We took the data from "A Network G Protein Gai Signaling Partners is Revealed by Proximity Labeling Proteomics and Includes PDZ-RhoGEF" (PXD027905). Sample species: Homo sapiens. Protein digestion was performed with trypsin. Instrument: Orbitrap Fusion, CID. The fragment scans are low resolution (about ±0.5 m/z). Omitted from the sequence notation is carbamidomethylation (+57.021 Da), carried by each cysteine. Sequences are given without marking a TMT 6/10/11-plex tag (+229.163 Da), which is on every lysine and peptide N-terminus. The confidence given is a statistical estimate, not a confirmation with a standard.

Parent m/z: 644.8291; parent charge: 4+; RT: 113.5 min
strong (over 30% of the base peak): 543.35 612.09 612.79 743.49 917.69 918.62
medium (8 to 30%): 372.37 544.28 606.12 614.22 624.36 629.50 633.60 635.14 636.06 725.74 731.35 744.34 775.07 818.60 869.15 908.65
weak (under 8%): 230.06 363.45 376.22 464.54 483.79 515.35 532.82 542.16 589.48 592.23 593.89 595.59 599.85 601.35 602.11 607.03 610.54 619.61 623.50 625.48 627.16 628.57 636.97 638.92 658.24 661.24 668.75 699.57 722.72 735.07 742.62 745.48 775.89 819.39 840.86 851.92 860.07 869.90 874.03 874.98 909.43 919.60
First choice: ALEVTPTSSFLHHQMGLCYR, 99%
Modifications: only the fixed ones
Molecular formula: C111[13C]4H179N30[15N]O32S2
Monoisotopic mass: 2575.2878 Da
Error: -0.2 ppm
Intensity explained: 51%
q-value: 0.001
Protein: Interferon-induced protein with tetratricopeptide repeats 5 (IFIT5, Q13325)
Species: Homo sapiens
Observed mass: 2575.287 Da
Peak labels:
* 731.35 = y11^2
* 775.07 = y12^2
* 818.60 = y13^2
* 869.15 = y14^2
* 917.69 = y15^2
* 612.09 = y15^3
* 543.35 = b3
* 743.49 = b5
* 372.37 = b5^2
* 908.65 = y15-H2O^2
* 624.36 = b4-H2O
* 515.35 = a3
* 544.28 = b3 iso1
* 625.48 = b4-H2O iso1
* 744.34 = b5 iso1